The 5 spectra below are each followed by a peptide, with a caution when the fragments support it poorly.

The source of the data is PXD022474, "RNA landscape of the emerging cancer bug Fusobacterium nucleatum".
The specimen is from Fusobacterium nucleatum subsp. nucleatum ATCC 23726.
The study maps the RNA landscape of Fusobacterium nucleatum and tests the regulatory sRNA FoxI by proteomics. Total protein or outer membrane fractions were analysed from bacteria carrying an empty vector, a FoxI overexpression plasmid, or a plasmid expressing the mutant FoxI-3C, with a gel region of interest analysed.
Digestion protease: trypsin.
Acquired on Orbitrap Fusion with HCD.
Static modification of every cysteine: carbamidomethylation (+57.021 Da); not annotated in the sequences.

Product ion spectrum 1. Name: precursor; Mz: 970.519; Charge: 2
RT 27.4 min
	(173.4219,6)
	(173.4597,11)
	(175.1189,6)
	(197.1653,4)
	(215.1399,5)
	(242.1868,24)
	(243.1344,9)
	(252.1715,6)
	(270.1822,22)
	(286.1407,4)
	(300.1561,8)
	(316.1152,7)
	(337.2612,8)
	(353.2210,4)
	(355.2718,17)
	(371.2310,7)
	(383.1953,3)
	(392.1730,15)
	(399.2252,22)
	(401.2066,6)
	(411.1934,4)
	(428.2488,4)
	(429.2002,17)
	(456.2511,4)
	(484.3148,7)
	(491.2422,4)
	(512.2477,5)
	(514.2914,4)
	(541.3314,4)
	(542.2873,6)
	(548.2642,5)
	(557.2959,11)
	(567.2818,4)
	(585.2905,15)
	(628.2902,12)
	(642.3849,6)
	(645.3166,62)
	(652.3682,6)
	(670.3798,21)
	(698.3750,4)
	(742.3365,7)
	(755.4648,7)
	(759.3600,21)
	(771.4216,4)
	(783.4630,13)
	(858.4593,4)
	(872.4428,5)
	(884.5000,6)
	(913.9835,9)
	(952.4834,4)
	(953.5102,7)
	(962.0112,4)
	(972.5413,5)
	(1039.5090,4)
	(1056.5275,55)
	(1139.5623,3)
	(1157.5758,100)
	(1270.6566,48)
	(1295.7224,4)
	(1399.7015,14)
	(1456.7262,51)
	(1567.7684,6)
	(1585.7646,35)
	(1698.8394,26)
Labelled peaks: 175.1189 -> y1, 215.1399 -> int IT, 242.1868 -> b2, 243.1344 -> int LE, 286.1407 -> int TSP, 300.1561 -> int LEG, 316.1152 -> int EGE, 337.2612 -> b3-H2O, 353.2210 -> int KLE-H2O, 355.2718 -> b3, 371.2310 -> int KLE, 392.1730 -> y3, 399.2252 -> int ITSP, 401.2066 -> int GEIT, 428.2488 -> int KLEG, 429.2002 -> int LEGE, 484.3148 -> b4, 491.2422 -> y4, 541.3314 -> b5, 548.2642 -> y5, 628.2902 -> y6-NH3, 642.3849 -> a6, 645.3166 -> y6, 652.3682 -> b6-H2O, 670.3798 -> b6, 742.3365 -> y7-NH3, 755.4648 -> a7, 759.3600 -> y7, 783.4630 -> b7, 872.4428 -> y8, 884.5000 -> b8, 913.9835 -> y17^2, 962.0112 -> prec-NH3^2, 1039.5090 -> y10-NH3, 1056.5275 -> y10, 1139.5623 -> y11-H2O, 1157.5758 -> y11, 1270.6566 -> y12, 1295.7224 -> b12, 1399.7015 -> y13, 1456.7262 -> y14, 1567.7684 -> y15-H2O, 1585.7646 -> y15, 1698.8394 -> y16
Plausible peptides:
1. IKLEGEITSPINPGVGCR (prob. 0.99)

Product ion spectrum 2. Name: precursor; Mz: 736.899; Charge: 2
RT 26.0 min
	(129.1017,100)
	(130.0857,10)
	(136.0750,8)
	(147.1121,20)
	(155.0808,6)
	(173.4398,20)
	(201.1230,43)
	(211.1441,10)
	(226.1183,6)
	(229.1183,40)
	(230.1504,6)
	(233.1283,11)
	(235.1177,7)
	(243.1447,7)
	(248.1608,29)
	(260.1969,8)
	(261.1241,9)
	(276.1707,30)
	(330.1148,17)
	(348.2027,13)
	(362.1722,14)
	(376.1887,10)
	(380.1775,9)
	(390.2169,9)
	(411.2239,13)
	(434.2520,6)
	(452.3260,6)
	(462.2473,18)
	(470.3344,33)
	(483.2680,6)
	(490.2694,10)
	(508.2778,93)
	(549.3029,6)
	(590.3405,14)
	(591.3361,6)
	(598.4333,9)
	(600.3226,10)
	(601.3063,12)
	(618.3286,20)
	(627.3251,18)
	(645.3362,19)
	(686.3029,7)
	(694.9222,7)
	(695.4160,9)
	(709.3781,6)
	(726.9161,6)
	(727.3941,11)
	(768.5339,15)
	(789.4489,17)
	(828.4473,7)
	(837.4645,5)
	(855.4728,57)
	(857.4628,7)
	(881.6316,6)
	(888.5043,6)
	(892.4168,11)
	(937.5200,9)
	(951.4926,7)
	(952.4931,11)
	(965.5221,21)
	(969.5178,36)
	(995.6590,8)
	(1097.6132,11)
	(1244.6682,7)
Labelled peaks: 129.1017 -> y1-H2O, 130.0857 -> y1-NH3, 136.0750 -> imm(Y), 147.1121 -> y1, 201.1230 -> a2, 211.1441 -> int PI, 229.1183 -> b2, 230.1504 -> y2-H2O, 233.1283 -> int PY-CO, 235.1177 -> int HP, 243.1447 -> int KN, 248.1608 -> y2, 261.1241 -> int PY, 276.1707 -> int FK, 348.2027 -> int PIH, 362.1722 -> int PYT, 376.1887 -> b3, 390.2169 -> int FKN, 411.2239 -> y3, 462.2473 -> int NPIH, 483.2680 -> b8^2, 490.2694 -> y4-H2O, 508.2778 -> y4, 618.3286 -> b5, 627.3251 -> y5-H2O, 645.3362 -> y5, 837.4645 -> y7-H2O, 855.4728 -> y7, 937.5200 -> a8, 952.4931 -> y8-NH3, 965.5221 -> b8, 969.5178 -> y8, 1097.6132 -> y9, 1244.6682 -> y10
Plausible peptides:
1. DLFKNPIHPYTK (prob. 0.99)

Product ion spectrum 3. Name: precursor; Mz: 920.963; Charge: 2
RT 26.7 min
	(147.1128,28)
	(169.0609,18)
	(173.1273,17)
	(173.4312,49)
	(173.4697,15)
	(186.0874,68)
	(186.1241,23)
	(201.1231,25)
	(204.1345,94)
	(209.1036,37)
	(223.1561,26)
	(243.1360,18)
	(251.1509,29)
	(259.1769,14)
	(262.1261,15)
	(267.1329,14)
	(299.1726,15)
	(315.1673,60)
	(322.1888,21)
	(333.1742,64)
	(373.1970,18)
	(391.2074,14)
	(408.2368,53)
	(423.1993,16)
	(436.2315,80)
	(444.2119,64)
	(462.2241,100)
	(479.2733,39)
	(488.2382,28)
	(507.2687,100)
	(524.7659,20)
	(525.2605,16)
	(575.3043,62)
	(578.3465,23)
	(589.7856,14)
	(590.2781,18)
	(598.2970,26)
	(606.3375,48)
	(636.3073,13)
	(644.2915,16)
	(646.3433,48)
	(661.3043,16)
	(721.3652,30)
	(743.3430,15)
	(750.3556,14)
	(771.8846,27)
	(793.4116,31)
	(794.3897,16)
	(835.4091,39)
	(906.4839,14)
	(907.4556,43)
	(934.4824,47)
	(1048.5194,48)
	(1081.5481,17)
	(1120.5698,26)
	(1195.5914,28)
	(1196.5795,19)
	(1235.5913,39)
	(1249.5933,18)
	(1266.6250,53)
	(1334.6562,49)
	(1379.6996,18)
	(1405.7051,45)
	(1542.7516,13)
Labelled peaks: 147.1128 -> y1, 169.0609 -> b2-NH3, 186.0874 -> b2, 186.1241 -> y2-H2O, 204.1345 -> y2, 209.1036 -> int HA, 223.1561 -> int LH-CO, 243.1360 -> int IE, 251.1509 -> int LH, 299.1726 -> b3, 315.1673 -> y3-H2O, 322.1888 -> int LHA, 333.1742 -> y3, 408.2368 -> a4, 423.1993 -> int HAVD, 436.2315 -> b4, 444.2119 -> y4-H2O, 462.2241 -> y4, 479.2733 -> a5, 507.2687 -> b5, 524.7659 -> b10^2, 575.3043 -> y5, 578.3465 -> a6, 589.7856 -> b11-NH3^2, 598.2970 -> b11^2, 606.3375 -> b6, 646.3433 -> y6, 721.3652 -> b7, 771.8846 -> y14^2, 793.4116 -> y7, 835.4091 -> b8, 906.4839 -> a9, 907.4556 -> y8, 934.4824 -> b9, 1048.5194 -> b10, 1120.5698 -> y10, 1195.5914 -> b11, 1235.5913 -> y11, 1249.5933 -> b12-NH3, 1266.6250 -> b12, 1334.6562 -> y12, 1379.6996 -> b13, 1405.7051 -> y13, 1542.7516 -> y14
Plausible peptides:
1. GQLHAVDNVNFAIEEGK (prob. 0.99)

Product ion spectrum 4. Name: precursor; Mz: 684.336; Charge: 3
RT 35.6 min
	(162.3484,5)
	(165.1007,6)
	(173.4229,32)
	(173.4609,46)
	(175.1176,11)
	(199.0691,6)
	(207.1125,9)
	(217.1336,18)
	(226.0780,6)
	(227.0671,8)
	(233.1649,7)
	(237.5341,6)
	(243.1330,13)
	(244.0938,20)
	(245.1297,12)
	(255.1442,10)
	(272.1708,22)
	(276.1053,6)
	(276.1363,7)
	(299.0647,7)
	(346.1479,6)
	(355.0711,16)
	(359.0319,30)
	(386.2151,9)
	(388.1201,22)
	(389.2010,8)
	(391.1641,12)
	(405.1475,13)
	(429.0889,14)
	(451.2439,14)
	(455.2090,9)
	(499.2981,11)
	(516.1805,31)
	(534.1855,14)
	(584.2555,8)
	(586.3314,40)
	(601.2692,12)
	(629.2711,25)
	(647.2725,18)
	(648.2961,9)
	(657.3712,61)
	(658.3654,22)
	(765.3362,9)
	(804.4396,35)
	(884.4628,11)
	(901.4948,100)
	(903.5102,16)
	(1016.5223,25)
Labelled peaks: 175.1176 -> y1, 217.1336 -> int PF-CO, 244.0938 -> int QD, 245.1297 -> int PF, 255.1442 -> y2-NH3, 272.1708 -> y2, 276.1363 -> int FQ, 386.2151 -> y3, 388.1201 -> b3-H2O, 391.1641 -> int FQD, 405.1475 -> int EM[Oxidation]Q, 451.2439 -> y8^2, 499.2981 -> y4, 516.1805 -> b4-H2O, 534.1855 -> b4, 586.3314 -> y5, 629.2711 -> b5-H2O, 647.2725 -> b5, 657.3712 -> y6, 804.4396 -> y7, 884.4628 -> y8-NH3, 901.4948 -> y8, 1016.5223 -> y9
Plausible peptides:
1. EEM[Oxidation]QIIFQDPFASLNPR (prob. 0.99)

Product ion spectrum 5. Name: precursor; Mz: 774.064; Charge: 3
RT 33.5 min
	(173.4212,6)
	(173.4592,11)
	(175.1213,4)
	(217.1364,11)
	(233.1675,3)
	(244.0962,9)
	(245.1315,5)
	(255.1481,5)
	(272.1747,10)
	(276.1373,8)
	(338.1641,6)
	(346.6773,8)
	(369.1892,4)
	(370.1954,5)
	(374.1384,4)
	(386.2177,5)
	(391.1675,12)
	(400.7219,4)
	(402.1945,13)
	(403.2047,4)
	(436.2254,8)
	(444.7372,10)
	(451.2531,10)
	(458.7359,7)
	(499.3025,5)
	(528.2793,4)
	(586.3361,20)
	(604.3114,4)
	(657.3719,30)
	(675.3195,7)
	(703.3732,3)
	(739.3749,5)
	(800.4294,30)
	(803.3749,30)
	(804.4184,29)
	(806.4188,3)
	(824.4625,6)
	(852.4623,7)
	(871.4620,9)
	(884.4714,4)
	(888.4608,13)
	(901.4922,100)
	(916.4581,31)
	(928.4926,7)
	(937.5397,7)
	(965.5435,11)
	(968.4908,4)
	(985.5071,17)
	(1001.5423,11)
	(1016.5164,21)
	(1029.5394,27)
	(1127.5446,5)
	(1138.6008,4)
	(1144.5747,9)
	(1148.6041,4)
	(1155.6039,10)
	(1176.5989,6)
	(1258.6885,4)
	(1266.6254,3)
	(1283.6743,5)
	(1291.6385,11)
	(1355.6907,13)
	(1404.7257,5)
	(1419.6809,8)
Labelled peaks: 175.1213 -> y1, 217.1364 -> int PF-CO, 244.0962 -> int QD, 245.1315 -> int PF, 255.1481 -> y2-NH3, 272.1747 -> y2, 276.1373 -> int FQ, 338.1641 -> b5^2, 369.1892 -> y3-NH3, 386.2177 -> y3, 402.1945 -> b6^2, 451.2531 -> y8^2, 458.7359 -> b7^2, 499.3025 -> y4, 528.2793 -> b4, 586.3361 -> y5, 657.3719 -> y6, 675.3195 -> b5, 739.3749 -> b6-CH4SO, 803.3749 -> b6, 852.4623 -> b7-CH4SO, 884.4714 -> y8-NH3, 888.4608 -> y15-NH3^2, 901.4922 -> y8, 916.4581 -> b7, 965.5435 -> b8-CH4SO, 1016.5164 -> y9, 1029.5394 -> b8, 1127.5446 -> y10-NH3, 1144.5747 -> y10, 1176.5989 -> b9, 1291.6385 -> y11, 1404.7257 -> y12, 1419.6809 -> b11
Plausible peptides:
1. IREEM[Oxidation]QIIFQDPFASLNPR (prob. 0.50)
2. LREEM[Oxidation]QIIFQDPFASLNPR (prob. 0.50)